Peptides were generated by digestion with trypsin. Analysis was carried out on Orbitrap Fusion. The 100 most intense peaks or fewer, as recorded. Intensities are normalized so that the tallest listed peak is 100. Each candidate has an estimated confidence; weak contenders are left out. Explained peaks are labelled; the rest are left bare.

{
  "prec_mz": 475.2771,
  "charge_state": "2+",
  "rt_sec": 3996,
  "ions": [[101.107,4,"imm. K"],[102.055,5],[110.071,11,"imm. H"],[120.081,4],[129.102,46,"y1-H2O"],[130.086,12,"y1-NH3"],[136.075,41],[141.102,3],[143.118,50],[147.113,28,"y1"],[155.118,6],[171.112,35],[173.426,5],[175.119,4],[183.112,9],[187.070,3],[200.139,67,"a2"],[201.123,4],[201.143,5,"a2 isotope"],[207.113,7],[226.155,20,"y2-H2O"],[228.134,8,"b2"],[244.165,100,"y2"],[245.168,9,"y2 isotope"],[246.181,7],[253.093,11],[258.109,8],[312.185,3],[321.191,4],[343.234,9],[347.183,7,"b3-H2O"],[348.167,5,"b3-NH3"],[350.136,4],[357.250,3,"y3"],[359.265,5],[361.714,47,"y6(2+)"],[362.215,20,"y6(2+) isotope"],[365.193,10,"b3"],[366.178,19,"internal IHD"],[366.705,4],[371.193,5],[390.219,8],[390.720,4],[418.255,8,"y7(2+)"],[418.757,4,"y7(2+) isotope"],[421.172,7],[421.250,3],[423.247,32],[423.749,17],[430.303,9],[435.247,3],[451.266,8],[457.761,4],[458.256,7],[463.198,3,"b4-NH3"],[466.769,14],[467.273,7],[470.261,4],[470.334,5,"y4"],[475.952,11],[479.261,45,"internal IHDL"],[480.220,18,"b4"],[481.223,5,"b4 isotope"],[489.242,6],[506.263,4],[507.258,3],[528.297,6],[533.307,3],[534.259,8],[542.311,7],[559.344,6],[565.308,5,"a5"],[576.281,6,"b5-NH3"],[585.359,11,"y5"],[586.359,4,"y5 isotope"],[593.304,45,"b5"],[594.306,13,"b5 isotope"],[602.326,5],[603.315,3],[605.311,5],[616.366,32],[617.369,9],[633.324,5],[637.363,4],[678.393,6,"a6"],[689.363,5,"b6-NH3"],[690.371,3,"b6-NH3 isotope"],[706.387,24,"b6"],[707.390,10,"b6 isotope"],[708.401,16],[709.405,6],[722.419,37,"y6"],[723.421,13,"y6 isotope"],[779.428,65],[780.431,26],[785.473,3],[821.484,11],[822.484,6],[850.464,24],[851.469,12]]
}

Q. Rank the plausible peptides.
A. NIHDLIPK (very high)
Probably mixed in: VAYGEALVK (2+), giving b2 171.11, y2 246.18, y3 359.27, y4 430.30, y5 559.34, y6 616.37, y7 779.43, y8 850.46